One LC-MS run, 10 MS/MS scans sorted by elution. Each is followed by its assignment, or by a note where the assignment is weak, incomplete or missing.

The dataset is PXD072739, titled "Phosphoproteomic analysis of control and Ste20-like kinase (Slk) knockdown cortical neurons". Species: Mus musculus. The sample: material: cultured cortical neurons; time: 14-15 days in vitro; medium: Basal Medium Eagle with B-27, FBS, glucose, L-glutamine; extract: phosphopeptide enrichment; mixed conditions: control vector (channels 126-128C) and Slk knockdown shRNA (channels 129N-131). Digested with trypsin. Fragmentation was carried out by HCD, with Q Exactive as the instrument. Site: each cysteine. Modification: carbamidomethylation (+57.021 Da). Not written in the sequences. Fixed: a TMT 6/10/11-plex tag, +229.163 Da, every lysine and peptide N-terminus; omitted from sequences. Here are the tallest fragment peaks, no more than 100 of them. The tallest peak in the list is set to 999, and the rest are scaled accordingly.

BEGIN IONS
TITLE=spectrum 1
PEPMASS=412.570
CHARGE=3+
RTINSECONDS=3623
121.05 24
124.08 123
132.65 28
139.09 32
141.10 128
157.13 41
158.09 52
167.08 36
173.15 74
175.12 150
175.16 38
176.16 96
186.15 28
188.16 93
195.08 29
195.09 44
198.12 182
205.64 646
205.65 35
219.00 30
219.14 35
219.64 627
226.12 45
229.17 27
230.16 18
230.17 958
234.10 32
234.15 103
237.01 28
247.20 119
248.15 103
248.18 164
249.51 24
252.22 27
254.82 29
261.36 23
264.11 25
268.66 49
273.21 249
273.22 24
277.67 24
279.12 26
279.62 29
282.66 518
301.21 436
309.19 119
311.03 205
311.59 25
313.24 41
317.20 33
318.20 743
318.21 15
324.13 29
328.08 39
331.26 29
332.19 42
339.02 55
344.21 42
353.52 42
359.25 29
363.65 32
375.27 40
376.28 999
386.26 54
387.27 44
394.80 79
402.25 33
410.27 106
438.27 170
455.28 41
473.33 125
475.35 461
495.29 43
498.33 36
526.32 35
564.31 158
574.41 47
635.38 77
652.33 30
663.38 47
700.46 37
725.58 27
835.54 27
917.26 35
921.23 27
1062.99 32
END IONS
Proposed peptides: {"AHGS(+79.97)VVK": "very strong"}
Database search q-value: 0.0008
Labelled peaks:
376.28 y1
475.35 y2
574.41 y3
301.21 b1
438.27 b2
219.64 b2++
495.29 b3
248.15 b3++
359.25 y1-NH3
700.46 y5-H3PO4
564.31 b4-H3PO4
282.66 b4-H3PO4++
663.38 b5-H3PO4
332.19 b5-H3PO4++
273.21 a1
410.27 a2
195.09 int HG
230.17 intact tag

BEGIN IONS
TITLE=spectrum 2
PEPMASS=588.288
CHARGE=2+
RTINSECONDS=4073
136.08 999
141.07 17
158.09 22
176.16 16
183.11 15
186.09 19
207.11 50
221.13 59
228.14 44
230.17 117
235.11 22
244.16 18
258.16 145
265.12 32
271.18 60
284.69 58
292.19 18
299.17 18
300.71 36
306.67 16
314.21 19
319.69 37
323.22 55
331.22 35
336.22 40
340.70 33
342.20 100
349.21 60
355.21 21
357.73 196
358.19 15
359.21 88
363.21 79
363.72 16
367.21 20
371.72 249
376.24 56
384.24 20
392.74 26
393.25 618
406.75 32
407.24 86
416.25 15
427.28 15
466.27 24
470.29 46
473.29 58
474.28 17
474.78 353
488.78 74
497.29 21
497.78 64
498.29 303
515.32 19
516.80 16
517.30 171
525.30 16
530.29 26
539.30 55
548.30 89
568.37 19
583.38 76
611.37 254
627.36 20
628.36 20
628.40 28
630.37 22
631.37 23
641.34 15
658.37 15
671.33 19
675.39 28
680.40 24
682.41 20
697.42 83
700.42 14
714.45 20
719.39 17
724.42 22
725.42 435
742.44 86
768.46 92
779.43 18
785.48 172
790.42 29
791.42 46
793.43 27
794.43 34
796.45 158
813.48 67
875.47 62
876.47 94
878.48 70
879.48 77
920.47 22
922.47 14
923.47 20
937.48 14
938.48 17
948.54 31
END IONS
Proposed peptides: {"ERLNAYT(+79.97)": "strong"}
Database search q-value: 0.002
Labelled peaks:
359.21 b1
515.32 b2
628.40 b3
742.44 b4
371.72 b4++
813.48 b5
407.24 b5++
488.78 b6++
265.12 y2-H3PO4
719.39 y6-H3PO4
498.29 b2-NH3
611.37 b3-NH3
725.42 b4-NH3
363.21 b4-NH3++
796.45 b5-NH3
331.22 a1
714.45 a4
785.48 a5
539.30 parent-H3PO4++
158.09 int NA-CO
186.09 int NA
207.11 int AY-CO
228.14 int LN
235.11 int AY
299.17 int LNA
384.24 int RLN
136.08 immonium Y
230.17 intact tag

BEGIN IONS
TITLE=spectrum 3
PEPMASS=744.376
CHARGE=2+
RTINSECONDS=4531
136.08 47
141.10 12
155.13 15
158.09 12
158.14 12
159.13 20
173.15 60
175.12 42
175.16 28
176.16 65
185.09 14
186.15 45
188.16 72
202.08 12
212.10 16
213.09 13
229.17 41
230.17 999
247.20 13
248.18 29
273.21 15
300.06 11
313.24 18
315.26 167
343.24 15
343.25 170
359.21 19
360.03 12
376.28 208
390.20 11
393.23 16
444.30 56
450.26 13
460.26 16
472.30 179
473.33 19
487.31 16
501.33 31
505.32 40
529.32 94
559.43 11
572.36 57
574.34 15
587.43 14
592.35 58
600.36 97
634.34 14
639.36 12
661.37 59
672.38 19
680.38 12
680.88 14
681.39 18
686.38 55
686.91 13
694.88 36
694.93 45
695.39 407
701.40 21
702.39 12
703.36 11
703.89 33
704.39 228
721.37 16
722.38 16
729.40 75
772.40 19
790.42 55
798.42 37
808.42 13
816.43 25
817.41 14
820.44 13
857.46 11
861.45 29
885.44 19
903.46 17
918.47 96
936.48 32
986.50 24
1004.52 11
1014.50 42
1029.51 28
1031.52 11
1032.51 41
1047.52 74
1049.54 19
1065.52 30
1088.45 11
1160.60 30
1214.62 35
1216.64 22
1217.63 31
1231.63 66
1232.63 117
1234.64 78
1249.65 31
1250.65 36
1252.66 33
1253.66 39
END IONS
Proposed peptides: {"LEGAES(+79.97)SEK": "moderate", "LEGAESS(+79.97)EK": "very weak"}
Same sequence; the site is what is uncertain.
Labelled peaks (best match):
376.28 y1
505.32 y2
592.35 y3
343.25 b1
472.30 b2
529.32 b3
600.36 b4
729.40 b5
487.31 y2-H2O
574.34 y3-H2O
661.37 y4-H3PO4
790.42 y5-H3PO4
861.45 y6-H3PO4
918.47 y7-H3PO4
1047.52 y8-H3PO4
798.42 b6-H3PO4
1014.50 b8-H3PO4
315.26 a1
444.30 a2
501.33 a3
572.36 a4
701.40 a5
695.39 parent-H3PO4++
230.17 intact tag

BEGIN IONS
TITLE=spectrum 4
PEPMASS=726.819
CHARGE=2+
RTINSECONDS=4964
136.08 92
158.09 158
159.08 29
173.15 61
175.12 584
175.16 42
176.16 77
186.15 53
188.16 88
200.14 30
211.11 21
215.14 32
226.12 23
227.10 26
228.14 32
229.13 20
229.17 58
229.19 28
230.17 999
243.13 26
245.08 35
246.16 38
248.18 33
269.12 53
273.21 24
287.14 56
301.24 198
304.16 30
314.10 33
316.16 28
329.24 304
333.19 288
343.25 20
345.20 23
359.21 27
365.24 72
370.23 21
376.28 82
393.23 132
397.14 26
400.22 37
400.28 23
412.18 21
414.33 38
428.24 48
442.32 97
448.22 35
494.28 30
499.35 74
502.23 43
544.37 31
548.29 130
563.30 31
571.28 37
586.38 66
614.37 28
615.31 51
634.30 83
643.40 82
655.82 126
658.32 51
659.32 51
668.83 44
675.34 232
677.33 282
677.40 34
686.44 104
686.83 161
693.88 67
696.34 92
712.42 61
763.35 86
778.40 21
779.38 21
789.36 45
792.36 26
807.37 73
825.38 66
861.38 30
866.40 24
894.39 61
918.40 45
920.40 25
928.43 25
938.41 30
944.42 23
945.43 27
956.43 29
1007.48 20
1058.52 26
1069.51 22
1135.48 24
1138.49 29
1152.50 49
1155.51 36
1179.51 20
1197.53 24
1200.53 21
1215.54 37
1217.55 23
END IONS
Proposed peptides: {"YTS(+79.97)DEMLER": "very strong"}
Labelled peaks:
175.12 y1
304.16 y2
548.29 y4
677.33 y5
792.36 y6
393.23 b1
494.28 b2
158.09 y1-NH3
287.14 y2-NH3
400.22 y3-NH3
659.32 y5-H2O
861.38 y7-H3PO4
563.30 b3-H3PO4
807.37 b5-H3PO4
938.41 b6-H3PO4
365.24 a1
136.08 immonium Y
230.17 intact tag

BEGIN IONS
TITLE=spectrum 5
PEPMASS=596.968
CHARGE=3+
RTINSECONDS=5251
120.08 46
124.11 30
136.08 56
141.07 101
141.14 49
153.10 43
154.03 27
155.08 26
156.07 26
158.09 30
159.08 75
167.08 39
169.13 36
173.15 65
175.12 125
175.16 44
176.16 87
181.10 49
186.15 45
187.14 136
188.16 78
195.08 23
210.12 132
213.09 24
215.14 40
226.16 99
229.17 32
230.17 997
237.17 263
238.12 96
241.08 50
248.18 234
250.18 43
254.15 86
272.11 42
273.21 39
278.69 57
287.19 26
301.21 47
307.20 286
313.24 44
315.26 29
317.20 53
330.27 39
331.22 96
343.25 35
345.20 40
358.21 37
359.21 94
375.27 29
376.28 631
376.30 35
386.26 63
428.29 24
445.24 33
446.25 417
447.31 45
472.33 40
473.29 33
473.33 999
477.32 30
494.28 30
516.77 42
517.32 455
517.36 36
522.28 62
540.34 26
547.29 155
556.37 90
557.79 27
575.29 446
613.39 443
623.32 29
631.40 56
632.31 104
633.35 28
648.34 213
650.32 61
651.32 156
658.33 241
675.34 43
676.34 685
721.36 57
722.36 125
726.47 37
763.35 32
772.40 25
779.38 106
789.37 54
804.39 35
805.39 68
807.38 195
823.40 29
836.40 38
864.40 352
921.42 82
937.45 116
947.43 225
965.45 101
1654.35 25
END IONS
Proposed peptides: {"TDETMGTLGT(+79.97)PK": "very strong"}
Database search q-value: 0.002
Labelled peaks:
376.28 y1
473.33 y2
237.17 y2++
331.22 b1
446.25 b2
575.29 b3
676.34 b4
807.38 b5
864.40 b6
965.45 b7
556.37 y3-H3PO4
278.69 y3-H3PO4++
613.39 y4-H3PO4
307.20 y4-H3PO4++
726.47 y5-H3PO4
658.33 b4-H2O
789.37 b5-H2O
947.43 b7-H2O
547.29 a3
648.34 a4
779.38 a5
836.40 a6
937.45 a7
141.07 int GT-H2O
159.08 int GT
187.14 int TL-CO
215.14 int TL
230.17 intact tag

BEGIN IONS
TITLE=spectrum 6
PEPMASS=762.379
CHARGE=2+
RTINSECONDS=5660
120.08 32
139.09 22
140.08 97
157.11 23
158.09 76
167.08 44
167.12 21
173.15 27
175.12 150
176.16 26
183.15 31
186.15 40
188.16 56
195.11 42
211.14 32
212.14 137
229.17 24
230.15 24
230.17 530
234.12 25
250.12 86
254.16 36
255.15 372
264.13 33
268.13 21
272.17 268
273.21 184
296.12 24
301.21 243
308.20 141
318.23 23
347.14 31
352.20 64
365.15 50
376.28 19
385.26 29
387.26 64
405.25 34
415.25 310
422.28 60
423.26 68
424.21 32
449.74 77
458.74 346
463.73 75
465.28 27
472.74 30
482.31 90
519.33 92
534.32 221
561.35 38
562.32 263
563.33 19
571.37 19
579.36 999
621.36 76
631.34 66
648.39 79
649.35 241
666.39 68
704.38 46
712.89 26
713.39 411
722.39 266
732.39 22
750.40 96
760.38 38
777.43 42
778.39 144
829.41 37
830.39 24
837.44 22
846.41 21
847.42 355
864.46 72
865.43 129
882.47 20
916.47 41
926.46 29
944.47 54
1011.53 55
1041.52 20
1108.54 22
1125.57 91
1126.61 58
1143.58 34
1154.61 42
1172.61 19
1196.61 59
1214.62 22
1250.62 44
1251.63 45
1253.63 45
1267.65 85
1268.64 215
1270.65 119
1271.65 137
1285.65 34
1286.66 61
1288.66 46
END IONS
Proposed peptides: {"ANFSES(+79.97)PPLPR": "very strong"}
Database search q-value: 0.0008
Labelled peaks:
175.12 y1
272.17 y2
385.26 y3
482.31 y4
579.36 y5
301.21 b1
415.25 b2
562.32 b3
649.35 b4
778.39 b5
157.11 y1-H2O
158.09 y1-NH3
254.16 y2-H2O
255.15 y2-NH3
465.28 y4-NH3
648.39 y6-H3PO4
777.43 y7-H3PO4
864.46 y8-H3PO4
1011.53 y9-H3PO4
1125.57 y10-H3PO4
631.34 b4-H2O
760.38 b5-H2O
847.42 b6-H3PO4
944.47 b7-H3PO4
1041.52 b8-H3PO4
1154.61 b9-H3PO4
273.21 a1
387.26 a2
534.32 a3
621.36 a4
750.40 a5
713.39 parent-H3PO4++
167.12 int PP-CO
183.15 int PL-CO
195.11 int PP
211.14 int PL
308.20 int PPL
405.25 int PPLP
120.08 immonium F
230.17 intact tag

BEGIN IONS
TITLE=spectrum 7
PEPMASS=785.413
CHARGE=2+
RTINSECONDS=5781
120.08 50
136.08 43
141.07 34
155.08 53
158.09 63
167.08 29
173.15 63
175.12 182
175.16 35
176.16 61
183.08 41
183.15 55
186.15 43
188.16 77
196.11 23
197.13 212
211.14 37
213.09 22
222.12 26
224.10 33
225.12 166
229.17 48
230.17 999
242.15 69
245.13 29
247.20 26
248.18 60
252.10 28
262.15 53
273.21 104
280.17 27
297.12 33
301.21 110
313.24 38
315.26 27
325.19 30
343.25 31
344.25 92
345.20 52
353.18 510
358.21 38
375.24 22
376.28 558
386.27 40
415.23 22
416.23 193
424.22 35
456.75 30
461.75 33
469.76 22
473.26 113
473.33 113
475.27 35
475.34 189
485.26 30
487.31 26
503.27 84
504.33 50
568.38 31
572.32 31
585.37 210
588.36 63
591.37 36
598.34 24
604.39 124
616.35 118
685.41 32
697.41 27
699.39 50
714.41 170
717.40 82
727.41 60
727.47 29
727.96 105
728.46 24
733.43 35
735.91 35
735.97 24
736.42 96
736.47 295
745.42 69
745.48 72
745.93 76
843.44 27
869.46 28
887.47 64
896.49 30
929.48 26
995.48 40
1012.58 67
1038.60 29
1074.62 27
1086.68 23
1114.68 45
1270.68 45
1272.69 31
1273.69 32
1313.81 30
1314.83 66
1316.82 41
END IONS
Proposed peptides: {"ADSLTTS(+79.97)PILSR": "strong", "ADSLTT(+79.97)SPILSR": "very weak"}
Same sequence; the site is what is uncertain.
Labelled peaks (best match):
175.12 y1
262.15 y2
375.24 y3
585.37 y5
301.21 b1
416.23 b2
503.27 b3
616.35 b4
717.40 b5
158.09 y1-NH3
245.13 y2-NH3
358.21 y3-NH3
485.26 b3-H2O
598.34 b4-H2O
699.39 b5-H2O
887.47 b7-H3PO4
273.21 a1
475.27 a3
588.36 a4
736.42 parent-H3PO4++
230.17 intact tag

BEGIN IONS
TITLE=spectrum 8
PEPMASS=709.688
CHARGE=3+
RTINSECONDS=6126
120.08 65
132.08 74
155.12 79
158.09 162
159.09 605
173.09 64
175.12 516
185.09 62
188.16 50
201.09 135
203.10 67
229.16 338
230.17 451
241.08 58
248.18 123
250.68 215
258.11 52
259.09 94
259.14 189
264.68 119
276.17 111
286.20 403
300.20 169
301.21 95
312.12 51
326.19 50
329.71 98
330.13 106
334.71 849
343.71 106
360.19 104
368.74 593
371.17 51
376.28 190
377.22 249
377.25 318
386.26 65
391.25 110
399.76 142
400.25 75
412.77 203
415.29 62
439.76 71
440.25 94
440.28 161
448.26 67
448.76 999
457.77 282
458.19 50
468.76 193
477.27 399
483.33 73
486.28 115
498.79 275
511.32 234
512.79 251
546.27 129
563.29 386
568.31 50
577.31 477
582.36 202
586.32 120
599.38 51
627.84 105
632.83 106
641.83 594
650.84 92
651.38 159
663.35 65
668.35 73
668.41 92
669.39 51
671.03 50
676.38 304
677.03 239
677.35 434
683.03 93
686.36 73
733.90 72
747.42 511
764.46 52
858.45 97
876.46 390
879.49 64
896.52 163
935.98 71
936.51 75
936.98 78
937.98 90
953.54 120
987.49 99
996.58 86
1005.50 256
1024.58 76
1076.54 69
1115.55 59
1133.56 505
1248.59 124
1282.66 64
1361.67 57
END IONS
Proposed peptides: {"ARAAS(+79.97)LDGAEEALWTTR": "very strong"}
Labelled peaks:
175.12 y1
276.17 y2
377.22 y3
563.29 y4
676.38 y5
747.42 y6
876.46 y7
1005.50 y8
1076.54 y9
1133.56 y10
1248.59 y11
1361.67 y12
301.21 b1
229.16 b2++
264.68 b3++
599.38 b4
300.20 b4++
158.09 y1-NH3
259.14 y2-NH3
360.19 y3-NH3
546.27 y4-NH3
858.45 y7-H2O
987.49 y8-H2O
1115.55 y10-H2O
440.28 b2-NH3
511.32 b3-NH3
582.36 b4-NH3
668.41 b5-H3PO4
334.71 b5-H3PO4++
391.25 b6-H3PO4++
896.52 b7-H3PO4
448.76 b7-H3PO4++
953.54 b8-H3PO4
477.27 b8-H3PO4++
1024.58 b9-H3PO4
512.79 b9-H3PO4++
577.31 b10-H3PO4++
1282.66 b11-H3PO4
641.83 b11-H3PO4++
677.35 b12-H3PO4++
733.90 b13-H3PO4++
677.03 parent-H3PO4+++
173.09 int AE-CO
185.09 int TT-H2O
201.09 int AE
203.10 int TT
241.08 int EE-H2O
258.11 int GAE
259.09 int EE
312.12 int AEE-H2O
330.13 int AEE
159.09 immonium W
230.17 intact tag

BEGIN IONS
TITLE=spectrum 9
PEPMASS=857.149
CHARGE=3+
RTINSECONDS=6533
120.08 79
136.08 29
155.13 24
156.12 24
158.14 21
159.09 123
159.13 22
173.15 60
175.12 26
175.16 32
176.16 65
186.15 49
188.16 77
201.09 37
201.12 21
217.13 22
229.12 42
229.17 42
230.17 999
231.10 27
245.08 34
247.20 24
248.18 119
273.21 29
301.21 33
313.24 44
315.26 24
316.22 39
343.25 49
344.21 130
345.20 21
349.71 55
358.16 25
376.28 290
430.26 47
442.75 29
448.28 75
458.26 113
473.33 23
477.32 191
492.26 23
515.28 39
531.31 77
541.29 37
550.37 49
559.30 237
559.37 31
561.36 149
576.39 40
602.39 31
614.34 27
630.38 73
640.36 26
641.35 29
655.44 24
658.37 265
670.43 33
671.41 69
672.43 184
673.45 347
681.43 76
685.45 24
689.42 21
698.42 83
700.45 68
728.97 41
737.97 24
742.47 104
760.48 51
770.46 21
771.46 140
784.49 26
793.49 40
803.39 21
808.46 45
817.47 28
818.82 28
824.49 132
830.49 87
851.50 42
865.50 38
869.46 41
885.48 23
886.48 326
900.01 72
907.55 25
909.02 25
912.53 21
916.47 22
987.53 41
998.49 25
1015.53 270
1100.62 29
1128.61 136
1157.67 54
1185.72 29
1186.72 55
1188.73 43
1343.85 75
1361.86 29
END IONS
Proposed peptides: {"NNTVIDELPFKS(+79.97)PVTK": "very strong"}
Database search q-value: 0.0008
Labelled peaks:
376.28 y1
477.32 y2
576.39 y3
673.45 y4
344.21 b1
458.26 b2
559.30 b3
658.37 b4
771.46 b5
886.48 b6
1015.53 b7
1128.61 b8
865.50 b11++
559.37 y3-NH3
655.44 y4-H2O
742.47 y5-H3PO4
550.37 y6-H3PO4++
1343.85 y8-H3PO4
672.43 y8-H3PO4++
728.97 y9-H3PO4++
793.49 y10-H3PO4++
907.55 y12-H3PO4++
541.29 b3-H2O
640.36 b4-H2O
641.35 b4-NH3
869.46 b6-NH3
998.49 b7-NH3
900.01 b12-H3PO4++
316.22 a1
430.26 a2
531.31 a3
630.38 a4
987.53 a7
1100.62 a8
824.49 parent-H3PO4+++
201.12 int TV
229.12 int ID
245.08 int DE
358.16 int IDE
602.39 int PFK
120.08 immonium F
230.17 intact tag

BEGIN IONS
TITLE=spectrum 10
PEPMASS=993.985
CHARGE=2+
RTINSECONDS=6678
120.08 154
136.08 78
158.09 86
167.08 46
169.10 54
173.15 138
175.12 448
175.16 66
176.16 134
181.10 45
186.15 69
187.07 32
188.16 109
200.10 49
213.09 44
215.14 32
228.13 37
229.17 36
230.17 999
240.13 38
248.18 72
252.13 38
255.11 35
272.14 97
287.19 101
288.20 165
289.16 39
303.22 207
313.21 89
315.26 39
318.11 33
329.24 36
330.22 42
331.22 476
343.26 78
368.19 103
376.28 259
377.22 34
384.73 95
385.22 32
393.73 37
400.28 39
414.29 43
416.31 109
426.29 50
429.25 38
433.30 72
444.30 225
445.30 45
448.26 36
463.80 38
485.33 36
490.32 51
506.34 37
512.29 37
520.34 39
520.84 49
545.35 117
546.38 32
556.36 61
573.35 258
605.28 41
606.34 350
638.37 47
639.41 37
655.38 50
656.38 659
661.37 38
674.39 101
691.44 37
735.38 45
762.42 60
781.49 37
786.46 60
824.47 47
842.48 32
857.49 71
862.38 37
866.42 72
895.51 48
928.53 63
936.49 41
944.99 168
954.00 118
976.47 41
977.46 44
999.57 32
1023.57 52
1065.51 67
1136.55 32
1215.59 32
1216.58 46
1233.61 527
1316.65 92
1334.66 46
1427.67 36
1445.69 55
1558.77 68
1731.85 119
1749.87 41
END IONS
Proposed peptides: {"TLET(+79.97)PAAQMEGFLNR": "very strong"}
Labelled peaks:
175.12 y1
289.16 y2
606.34 y5
735.38 y6
866.42 y7
1065.51 y9
1136.55 y10
1233.61 y11
331.22 b1
444.30 b2
573.35 b3
158.09 y1-NH3
272.14 y2-NH3
385.22 y3-NH3
976.47 y8-H2O
977.46 y8-NH3
1215.59 y11-H2O
1216.58 y11-NH3
1316.65 y12-H3PO4
1445.69 y13-H3PO4
1558.77 y14-H3PO4
426.29 b2-H2O
656.38 b4-H3PO4
824.47 b6-H3PO4
895.51 b7-H3PO4
1023.57 b8-H3PO4
303.22 a1
416.31 a2
545.35 a3
944.99 parent-H3PO4++
169.10 int PA
187.07 int EG
200.10 int AQ
228.13 int LN
240.13 int PAA
318.11 int MEG
368.19 int PAAQ
120.08 immonium F
230.17 intact tag